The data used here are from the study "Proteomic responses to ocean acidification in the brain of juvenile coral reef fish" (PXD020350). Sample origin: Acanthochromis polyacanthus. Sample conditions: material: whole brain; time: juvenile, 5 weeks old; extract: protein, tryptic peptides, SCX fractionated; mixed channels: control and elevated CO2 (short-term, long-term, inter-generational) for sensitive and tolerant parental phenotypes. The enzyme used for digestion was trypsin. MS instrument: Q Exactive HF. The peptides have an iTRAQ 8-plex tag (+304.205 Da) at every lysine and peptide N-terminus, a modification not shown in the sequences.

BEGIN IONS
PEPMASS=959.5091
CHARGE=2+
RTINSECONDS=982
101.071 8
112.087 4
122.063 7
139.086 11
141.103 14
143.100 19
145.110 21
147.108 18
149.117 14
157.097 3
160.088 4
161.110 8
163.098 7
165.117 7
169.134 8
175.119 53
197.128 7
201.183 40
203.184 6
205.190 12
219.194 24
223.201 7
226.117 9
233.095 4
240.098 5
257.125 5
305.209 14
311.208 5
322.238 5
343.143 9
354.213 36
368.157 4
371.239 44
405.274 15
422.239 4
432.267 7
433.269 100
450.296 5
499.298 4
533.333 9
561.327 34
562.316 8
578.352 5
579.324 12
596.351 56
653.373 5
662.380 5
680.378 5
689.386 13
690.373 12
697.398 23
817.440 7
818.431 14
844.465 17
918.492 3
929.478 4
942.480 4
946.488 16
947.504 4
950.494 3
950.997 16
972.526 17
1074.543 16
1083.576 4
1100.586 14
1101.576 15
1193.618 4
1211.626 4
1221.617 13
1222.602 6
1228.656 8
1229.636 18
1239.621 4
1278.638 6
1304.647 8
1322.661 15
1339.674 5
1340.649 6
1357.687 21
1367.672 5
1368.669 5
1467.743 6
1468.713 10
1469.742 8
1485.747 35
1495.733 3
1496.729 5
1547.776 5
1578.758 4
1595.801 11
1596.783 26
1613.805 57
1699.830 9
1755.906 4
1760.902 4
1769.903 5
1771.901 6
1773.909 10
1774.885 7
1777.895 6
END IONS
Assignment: QQQQQQFTPQPVR isolated at M+1, strong; or QQQEM(ox)M(ox)QAKR, very weak
Another sequence also explains some of the peaks.
Chemical formula: C76[13C]7H133N26[15N]O25; Bond coverage: 11 of 12
Peak annotations, taking the likeliest candidate: 175.119 [y1+ +R], 371.239 [y3+ +PV], 499.298 [y4+ +Q], 596.351 [y5+ +P], 697.398 [y6+ +T], 844.465 [y7+ +F], 972.526 [y8+ +Q], 1100.586 [y9+ +Q], 433.269 [b1+ +Q], 561.327 [b2+ +Q], 689.386 [b3+ +Q], 817.440 [b4+ +Q], 354.213 [y3-NH3+], 579.324 [y5-NH3+], 680.378 [y6-NH3+], 1211.626 [y10-NH3+], 1339.674 [y11-NH3+], 1467.743 [y12-NH3+], 1304.647 [b8-NH3+], 405.274 [a1+], 533.333 [a2+], 950.494 [precursor-NH3++], 422.239 [PQPV internal], 101.071 [Q immonium], 112.087 [R-NH3 immonium], 950.997 [precursor-NH3++ isotope]